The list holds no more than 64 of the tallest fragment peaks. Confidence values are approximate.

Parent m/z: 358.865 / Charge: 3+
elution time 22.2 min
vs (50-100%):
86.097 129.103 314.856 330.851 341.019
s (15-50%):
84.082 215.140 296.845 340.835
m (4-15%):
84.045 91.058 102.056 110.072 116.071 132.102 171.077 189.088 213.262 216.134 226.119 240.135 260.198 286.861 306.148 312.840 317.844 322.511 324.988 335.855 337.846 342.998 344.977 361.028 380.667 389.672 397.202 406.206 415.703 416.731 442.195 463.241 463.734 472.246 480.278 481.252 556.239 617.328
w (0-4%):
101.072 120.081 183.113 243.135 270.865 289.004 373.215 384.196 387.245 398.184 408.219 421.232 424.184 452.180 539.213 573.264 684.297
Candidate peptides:
1. LESKDNQKL 0.99
Modified residues: none; Calculated mass: 1073.5717 Da; Cleavages seen: 6 of 8; Protein's organism: Homo sapiens; Observed mass: 1073.573 Da
Peak assignments:
84.045,imm E-H2O
84.082,imm K-NH3
86.097,imm L/I
101.072,imm Q
102.056,imm E
132.102,y1
215.140,a2
243.135,b2
260.198,y2
373.215,y6++
408.219,y7-NH3++
416.731,y7++
463.241,b8-H2O++
463.734,b8-NH3++
472.246,b8++
481.252,y8++
617.328,y5

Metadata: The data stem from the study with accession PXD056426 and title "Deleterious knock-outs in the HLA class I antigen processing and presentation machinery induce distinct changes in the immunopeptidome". organism=Homo sapiens. Conditions of this sample: strain: HAP1; material: cultured cells; extract: HLA class I immunopeptides (W6/32 immunoprecipitation). Which protease was used? None; the peptides were measured undigested. Fragmentation: HCD; instrument: Q Exactive HF.